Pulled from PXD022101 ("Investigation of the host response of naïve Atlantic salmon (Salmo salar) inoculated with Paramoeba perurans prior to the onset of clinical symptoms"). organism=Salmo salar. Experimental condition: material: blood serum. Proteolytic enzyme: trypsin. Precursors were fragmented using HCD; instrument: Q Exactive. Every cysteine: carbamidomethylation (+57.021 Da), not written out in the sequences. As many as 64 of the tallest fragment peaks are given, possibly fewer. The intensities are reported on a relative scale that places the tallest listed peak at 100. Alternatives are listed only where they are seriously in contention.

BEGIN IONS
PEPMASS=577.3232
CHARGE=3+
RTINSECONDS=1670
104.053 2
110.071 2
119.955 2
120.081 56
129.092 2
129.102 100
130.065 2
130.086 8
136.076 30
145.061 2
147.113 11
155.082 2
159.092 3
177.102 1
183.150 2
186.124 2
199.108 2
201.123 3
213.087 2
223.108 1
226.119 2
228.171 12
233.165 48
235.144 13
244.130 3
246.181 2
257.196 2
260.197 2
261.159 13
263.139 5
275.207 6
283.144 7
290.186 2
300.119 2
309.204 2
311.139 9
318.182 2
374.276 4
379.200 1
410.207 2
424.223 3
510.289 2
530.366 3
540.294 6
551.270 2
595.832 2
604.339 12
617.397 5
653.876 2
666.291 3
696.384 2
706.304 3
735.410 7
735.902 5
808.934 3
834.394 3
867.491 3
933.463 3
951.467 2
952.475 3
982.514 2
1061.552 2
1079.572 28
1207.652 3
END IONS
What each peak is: 120.081 = immonium F | 129.102 = y1-18 | 130.086 = y1-17 | 136.076 = immonium Y | 145.061 = int SG | 147.113 = y1 | 213.087 = int PD | 226.119 = int SGV-18 | 228.171 = int VK | 233.165 = a2 | 235.144 = int YV-28 | 244.130 = int SGV | 257.196 = y2-18 | 261.159 = b2 | 263.139 = int YV | 275.207 = y2 | 283.144 = int FY-28 | 300.119 = int PDS | 309.204 = y6^2 | 311.139 = int FY | 374.276 = y3 | 410.207 = int FYV | 424.223 = b3 | 530.366 = y5 | 540.294 = y10^2 | 595.832 = y11-17^2 | 604.339 = y11^2 | 617.397 = y6 | 653.876 = y12^2 | 735.410 = y13^2 | 808.934 = y14^2 | 867.491 = y8 | 933.463 = b8-17 | 982.514 = y9 | 1061.552 = y10-18 | 1079.572 = y10 | 1207.652 = y11
Putative peptide: LFYVKPDSYSGVVKK [0.99]
Modified residues: none
Theoretical neutral mass: 1728.9451 Da
Error: +1.6 ppm
Bonds covered: 12 of 14
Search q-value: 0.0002
Protein match: Leukocyte cell-derived chemotaxin-2 isoform X1 (LOC106604583, A0A1S3RSY3)
Residues: 150-164
Organism: Salmo salar
Observed mass: 1728.948 Da
Order taken from the database: S8-Y9, G11-V12